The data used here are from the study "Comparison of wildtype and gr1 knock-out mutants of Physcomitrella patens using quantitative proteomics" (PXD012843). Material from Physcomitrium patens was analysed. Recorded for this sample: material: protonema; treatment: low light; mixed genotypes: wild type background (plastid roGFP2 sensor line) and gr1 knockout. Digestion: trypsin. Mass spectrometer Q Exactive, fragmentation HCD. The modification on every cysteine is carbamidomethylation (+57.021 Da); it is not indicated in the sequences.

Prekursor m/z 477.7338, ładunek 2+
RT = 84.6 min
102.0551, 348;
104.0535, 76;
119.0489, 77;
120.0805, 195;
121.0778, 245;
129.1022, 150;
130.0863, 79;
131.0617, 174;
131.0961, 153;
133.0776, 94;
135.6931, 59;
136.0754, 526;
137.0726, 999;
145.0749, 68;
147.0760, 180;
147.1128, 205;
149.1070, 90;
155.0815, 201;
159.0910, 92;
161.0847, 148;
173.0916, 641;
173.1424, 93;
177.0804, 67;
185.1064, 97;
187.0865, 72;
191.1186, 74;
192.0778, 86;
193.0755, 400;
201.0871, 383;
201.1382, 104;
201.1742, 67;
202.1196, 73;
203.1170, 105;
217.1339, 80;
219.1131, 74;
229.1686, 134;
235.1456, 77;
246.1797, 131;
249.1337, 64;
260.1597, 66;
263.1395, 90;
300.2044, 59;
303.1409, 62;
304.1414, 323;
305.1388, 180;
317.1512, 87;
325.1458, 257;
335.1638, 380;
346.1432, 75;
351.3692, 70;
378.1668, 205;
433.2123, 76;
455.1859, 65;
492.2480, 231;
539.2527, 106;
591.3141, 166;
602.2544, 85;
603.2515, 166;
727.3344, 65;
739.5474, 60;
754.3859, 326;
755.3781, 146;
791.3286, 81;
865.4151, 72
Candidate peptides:
1. AEYVDMVK | secure
Chemical formula: C42H67N9O14S; Precursor error: +0.2 ppm; Order taken from the database: A1-E2, D5-M6
Ions assigned:
102.0551, 348 (imm E);
104.0535, 76 (imm M);
119.0489, 77 (?);
120.0805, 195 (?);
121.0778, 245 (?);
129.1022, 150 (y1-H2O);
130.0863, 79 (y1-NH3);
131.0617, 174 (?);
131.0961, 153 (?);
133.0776, 94 (?);
135.6931, 59 (?);
136.0754, 526 (imm Y);
137.0726, 999 (?);
145.0749, 68 (?);
147.0760, 180 (?);
147.1128, 205 (y1);
149.1070, 90 (?);
155.0815, 201 (?);
159.0910, 92 (?);
161.0847, 148 (?);
173.0916, 641 (a2);
173.1424, 93 (?);
177.0804, 67 (?);
185.1064, 97 (?);
187.0865, 72 (?);
191.1186, 74 (?);
192.0778, 86 (?);
193.0755, 400 (?);
201.0871, 383 (b2);
201.1382, 104 (?);
201.1742, 67 (?);
202.1196, 73 (?);
203.1170, 105 (?);
217.1339, 80 (?);
219.1131, 74 (?);
229.1686, 134 (?);
235.1456, 77 (?);
246.1797, 131 (y2);
249.1337, 64 (?);
260.1597, 66 (?);
263.1395, 90 (?);
300.2044, 59 (?);
303.1409, 62 (?);
304.1414, 323 (?);
305.1388, 180 (?);
317.1512, 87 (?);
325.1458, 257 (?);
335.1638, 380 (?);
346.1432, 75 (b3-H2O);
351.3692, 70 (?);
378.1668, 205 (int. YVD);
433.2123, 76 (y7-H2O 2+);
455.1859, 65 (?);
492.2480, 231 (y4);
539.2527, 106 (?);
591.3141, 166 (y5);
602.2544, 85 (?);
603.2515, 166 (?);
727.3344, 65 (?);
739.5474, 60 (?);
754.3859, 326 (y6);
755.3781, 146 (?);
791.3286, 81 (?);
865.4151, 72 (y7-H2O)